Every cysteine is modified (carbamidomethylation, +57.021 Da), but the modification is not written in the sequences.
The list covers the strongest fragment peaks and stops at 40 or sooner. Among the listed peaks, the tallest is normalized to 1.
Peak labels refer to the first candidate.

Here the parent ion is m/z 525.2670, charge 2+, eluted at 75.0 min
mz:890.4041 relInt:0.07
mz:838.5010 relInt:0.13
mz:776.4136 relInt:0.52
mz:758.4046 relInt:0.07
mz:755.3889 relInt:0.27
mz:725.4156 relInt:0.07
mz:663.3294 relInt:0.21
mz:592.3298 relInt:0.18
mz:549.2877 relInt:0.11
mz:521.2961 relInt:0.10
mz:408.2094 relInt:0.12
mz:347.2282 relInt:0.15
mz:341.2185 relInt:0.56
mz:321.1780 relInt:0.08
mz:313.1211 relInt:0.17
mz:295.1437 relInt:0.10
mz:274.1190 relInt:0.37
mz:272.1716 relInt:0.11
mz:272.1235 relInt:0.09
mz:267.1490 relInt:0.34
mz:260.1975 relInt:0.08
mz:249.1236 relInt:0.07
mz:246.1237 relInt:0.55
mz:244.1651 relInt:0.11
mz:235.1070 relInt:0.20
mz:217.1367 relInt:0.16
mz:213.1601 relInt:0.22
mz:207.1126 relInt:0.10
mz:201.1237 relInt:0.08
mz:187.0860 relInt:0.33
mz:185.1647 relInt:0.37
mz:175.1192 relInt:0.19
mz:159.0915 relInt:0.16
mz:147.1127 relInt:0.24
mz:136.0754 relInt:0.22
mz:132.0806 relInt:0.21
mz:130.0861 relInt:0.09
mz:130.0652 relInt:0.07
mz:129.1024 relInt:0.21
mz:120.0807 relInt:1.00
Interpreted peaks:
- 147.1127: y1
- 321.1780: y3
- 408.2094: y4
- 521.2961: y5
- 592.3298: y6
- 755.3889: y7
- 295.1437: b2
- 129.1024: y1-H2O
- 130.0861: y1-NH3
- 267.1490: a2
- 120.0807: imm(F)
- 136.0754: imm(Y)
Assignment: FFYAISSSK [98%]
PTMs: none | Molecular formula: C51H72N10O14 | Theoretical neutral mass: 1048.5229 Da | Share of listed intensity explained: 35% | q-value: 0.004 | From protein: Golgi pH regulator A (GPR89A, B7ZAQ6) | Organism: Homo sapiens | Precursor neutral mass: 1048.519 Da | Residues the ladder does not order: none
Probable co-eluting peptide: SWLNSDSLK (2+, m/z 525.27): y2 260.1975, b2 274.1190, y3 347.2282, y5 549.2877, y6 663.3294, y7 776.4136

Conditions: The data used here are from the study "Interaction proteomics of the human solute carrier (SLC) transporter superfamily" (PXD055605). Sample origin: Homo sapiens. Recorded for this sample: strain: HEK 293 Jump In T-REx; material: cells; genotype: overexpression of strep-HA-tagged SLC15A3; treatment: doxycycline induction; dose: 1 µg/mL doxycycline; time: 24 h induction; medium: high-glucose DMEM with 10% FBS; extract: StrepTactin affinity purification. Proteins were cut into peptides with trypsin. Fragmentation was carried out by HCD, with Q Exactive as the instrument.